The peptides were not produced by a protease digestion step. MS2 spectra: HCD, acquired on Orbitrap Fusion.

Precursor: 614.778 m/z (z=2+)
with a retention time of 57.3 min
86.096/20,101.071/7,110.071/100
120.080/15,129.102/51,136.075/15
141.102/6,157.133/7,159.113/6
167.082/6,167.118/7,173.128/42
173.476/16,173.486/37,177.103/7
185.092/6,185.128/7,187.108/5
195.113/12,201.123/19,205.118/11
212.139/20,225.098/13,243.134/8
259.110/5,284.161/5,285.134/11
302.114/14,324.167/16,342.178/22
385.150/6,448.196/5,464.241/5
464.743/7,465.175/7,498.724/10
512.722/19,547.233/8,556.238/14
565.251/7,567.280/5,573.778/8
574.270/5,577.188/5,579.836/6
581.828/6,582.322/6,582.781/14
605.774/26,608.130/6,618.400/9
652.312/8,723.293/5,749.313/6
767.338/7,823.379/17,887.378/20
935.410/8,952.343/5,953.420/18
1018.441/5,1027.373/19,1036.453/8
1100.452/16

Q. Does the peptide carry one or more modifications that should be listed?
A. Yes: oxidation on M2.

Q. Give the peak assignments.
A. 205.118 = y2 +SV, 342.178 = y3 +H, 652.312 = y5 +YF, 767.338 = y6 +D, 953.420 = y7 +W, 1100.452 = y8 +M[+15.9949], 887.378 = b6, 512.722 = b7 2+ +H, 556.238 = b8 2+ +S, 187.108 = y2-H2O, 324.167 = y3-H2O, 935.410 = y7-H2O, 1036.453 = y8-CH4SO, 212.139 = b2-CH4SO, 259.110 = b2-NH3, 823.379 = b6-CH4SO, 547.233 = b8-H2O 2+, 582.781 = precursor-CH4SO 2+, 605.774 = precursor-H2O 2+, 225.098 = int. HS, 285.134 = int. FH, 302.114 = int. WD, 448.196 = int. YFH, 465.175 = int. WDY, 110.071 = imm(H), 120.080 = imm(F), 136.075 = imm(Y)

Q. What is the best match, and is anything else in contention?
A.
- KM[+15.9949]WDYFHSV, probability 0.99

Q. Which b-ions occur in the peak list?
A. b6, b7 and b8.

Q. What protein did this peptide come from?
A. Ectonucleotide pyrophosphatase/phosphodiesterase family member 3 (ENPP3, O14638), residues 723 to 731.

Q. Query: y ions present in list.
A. y2, y3, y5, y6, y7 and y8.